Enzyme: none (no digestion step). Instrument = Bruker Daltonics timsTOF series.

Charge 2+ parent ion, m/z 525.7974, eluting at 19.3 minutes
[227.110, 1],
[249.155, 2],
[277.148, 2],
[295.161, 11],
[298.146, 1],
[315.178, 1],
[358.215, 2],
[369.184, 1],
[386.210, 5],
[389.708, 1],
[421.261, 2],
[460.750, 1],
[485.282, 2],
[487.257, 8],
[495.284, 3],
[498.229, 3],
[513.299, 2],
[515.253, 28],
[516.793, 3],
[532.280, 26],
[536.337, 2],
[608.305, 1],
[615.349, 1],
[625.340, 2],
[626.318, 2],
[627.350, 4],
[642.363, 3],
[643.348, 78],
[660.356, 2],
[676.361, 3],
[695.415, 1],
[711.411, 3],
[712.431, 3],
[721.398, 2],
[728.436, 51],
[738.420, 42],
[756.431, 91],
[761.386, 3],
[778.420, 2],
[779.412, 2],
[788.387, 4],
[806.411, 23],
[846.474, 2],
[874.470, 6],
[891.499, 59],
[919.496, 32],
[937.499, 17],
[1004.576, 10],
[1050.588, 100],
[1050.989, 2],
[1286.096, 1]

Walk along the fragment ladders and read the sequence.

The precursor at m/z 525.7974, charge 2+, has a neutral mass of 1049.580 Da.

Stepping through the b ions from the N-terminus, beginning from a proton (1.007):
b 315.178: +314.171 = a mass that would fit K + W
b 386.210: +71.032 = A
b 515.253: +129.043 = E
b 643.348: +128.095 = K
b 756.431: +113.083 = L/I
b 919.496: +163.065 = Y
Last b ion to MH+ minus water: 113.08 = L/I

Partial sequence: <314.171>AEKLYL. Any L could be I.

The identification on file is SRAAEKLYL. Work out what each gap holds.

The gap of 314.171 is SRA, calculated 314.170.
The whole peptide comes to 1049.587 Da, against 1049.580 measured.

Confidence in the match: 99%
Fragment annotation: 227.110 (b2-17), 277.148 (y2-18), 295.161 (y2), 298.146 (b3-17), 315.178 (b3), 358.215 (a4), 369.184 (b4-17), 386.210 (b4), 487.257 (a5), 498.229 (b5-17), 515.253 (b5), 516.793 (prec-18(2+)), 536.337 (y4), 615.349 (a6), 625.340 (b6-18), 626.318 (b6-17), 643.348 (b6), 728.436 (a7), 738.420 (b7-18), 756.431 (b7), 891.499 (a8), 919.496 (b8), 1050.588 (prec)